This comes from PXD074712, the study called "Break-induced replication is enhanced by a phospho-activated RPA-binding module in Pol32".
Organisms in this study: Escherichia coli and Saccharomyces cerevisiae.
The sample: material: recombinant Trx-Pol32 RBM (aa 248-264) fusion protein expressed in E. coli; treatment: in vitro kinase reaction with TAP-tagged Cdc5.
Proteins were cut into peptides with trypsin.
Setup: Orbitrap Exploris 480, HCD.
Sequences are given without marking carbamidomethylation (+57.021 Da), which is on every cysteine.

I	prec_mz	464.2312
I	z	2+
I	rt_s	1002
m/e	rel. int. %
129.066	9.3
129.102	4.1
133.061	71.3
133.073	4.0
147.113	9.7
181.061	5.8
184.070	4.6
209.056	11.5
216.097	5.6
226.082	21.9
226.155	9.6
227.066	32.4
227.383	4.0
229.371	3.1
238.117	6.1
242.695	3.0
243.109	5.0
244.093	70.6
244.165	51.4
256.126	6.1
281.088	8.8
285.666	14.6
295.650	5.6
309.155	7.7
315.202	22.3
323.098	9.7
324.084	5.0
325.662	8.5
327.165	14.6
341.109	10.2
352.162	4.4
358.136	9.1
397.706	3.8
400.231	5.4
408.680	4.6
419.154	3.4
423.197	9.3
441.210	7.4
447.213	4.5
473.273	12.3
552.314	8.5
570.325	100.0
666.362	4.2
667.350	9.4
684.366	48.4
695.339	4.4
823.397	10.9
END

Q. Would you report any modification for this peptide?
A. No modifications to list.

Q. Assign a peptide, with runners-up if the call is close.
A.
1. DQNPGTAPK [99%]

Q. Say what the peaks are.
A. y6+ 570.325 | b2+ 244.093 | y2+ 244.165 | y7+ 684.366 | b2-NH3+ 227.066 | y3+ 315.202 | b2-H2O+ 226.082 | y6++ 285.666 | int. PGTA 327.165 | y5+ 473.273 | b3-NH3+ 341.109 | y1+ 147.113 | y2-H2O+ 226.155 | b3+ 358.136 | y6-H2O+ 552.314 | a2+ 216.097 | int. QN 243.109 | y7-H2O+ 666.362 | y1-H2O+ 129.102